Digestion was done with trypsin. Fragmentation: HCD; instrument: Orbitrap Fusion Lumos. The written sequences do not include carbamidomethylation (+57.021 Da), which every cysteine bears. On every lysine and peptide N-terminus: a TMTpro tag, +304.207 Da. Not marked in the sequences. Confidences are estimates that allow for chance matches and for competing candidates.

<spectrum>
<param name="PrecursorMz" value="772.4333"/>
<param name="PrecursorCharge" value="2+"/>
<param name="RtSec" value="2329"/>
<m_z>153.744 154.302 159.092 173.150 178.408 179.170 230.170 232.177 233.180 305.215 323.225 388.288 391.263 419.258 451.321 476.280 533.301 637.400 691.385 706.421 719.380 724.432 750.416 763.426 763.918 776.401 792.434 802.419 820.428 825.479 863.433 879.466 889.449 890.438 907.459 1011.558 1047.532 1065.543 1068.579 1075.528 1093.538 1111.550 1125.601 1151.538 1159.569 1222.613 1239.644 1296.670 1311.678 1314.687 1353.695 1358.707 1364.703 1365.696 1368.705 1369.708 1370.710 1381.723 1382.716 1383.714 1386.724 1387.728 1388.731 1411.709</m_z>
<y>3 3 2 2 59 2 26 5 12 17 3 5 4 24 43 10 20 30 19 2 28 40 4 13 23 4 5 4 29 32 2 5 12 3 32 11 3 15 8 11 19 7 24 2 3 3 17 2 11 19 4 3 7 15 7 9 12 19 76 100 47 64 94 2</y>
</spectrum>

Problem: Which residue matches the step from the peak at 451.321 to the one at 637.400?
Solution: Delta = 186.079; match: tryptophan (W) (residue mass 186.079).

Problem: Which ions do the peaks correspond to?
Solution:
159.09  Imm-W
305.22  tag ion
391.26  a1
419.26  b1
451.32  y1
476.28  b2
533.30  b3
637.40  y2
691.39  a4
706.42  y3-18
719.38  b4
724.43  y3
763.43  precursor-18(2+)
763.92  precursor-17(2+)
792.43  a5
802.42  b5-18
820.43  b5
825.48  y4
879.47  a6
889.45  b6-18
890.44  b6-17
907.46  b6
1011.56  y5
1065.54  a7
1068.58  y6
1075.53  b7-18
1093.54  b7
1125.60  y7

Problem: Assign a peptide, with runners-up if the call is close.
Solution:
1. NGGWTSWK - very strong